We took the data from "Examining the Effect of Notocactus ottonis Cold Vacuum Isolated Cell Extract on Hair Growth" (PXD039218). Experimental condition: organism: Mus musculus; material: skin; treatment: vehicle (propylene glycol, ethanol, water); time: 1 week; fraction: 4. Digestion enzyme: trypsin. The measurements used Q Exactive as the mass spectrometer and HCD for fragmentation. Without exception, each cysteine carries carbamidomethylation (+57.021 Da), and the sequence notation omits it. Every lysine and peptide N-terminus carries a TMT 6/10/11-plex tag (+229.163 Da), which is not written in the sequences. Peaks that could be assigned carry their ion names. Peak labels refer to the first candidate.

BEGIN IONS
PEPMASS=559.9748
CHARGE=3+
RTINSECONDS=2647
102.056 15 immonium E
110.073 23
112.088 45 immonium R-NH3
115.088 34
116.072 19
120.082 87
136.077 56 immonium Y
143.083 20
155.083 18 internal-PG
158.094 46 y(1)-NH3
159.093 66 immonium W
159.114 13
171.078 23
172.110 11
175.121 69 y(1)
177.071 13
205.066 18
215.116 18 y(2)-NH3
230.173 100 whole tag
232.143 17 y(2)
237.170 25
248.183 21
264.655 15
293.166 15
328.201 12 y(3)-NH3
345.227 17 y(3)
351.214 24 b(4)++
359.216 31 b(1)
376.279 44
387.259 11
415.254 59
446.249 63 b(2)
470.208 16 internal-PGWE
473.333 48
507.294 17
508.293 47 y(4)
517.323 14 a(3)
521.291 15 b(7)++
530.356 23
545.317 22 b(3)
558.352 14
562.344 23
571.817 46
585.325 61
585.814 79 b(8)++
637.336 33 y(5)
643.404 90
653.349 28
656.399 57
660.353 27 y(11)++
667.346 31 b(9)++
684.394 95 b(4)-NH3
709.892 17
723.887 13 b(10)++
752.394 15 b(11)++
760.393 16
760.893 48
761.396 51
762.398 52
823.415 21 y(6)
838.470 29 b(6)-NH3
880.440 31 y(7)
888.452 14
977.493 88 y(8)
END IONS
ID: ESVRPGWEYLGR
Match probability: 0.99
Monoisotopic mass: 1676.8837 Da; Intensity explained: 53%; Backbone bonds with an ion: 11 of 11; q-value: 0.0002; From protein: Protein-cysteine N-palmitoyltransferase HHAT-like protein (Hhatl, Q9D1G3); Position in protein: 45-56; Neutral mass: 1676.903 Da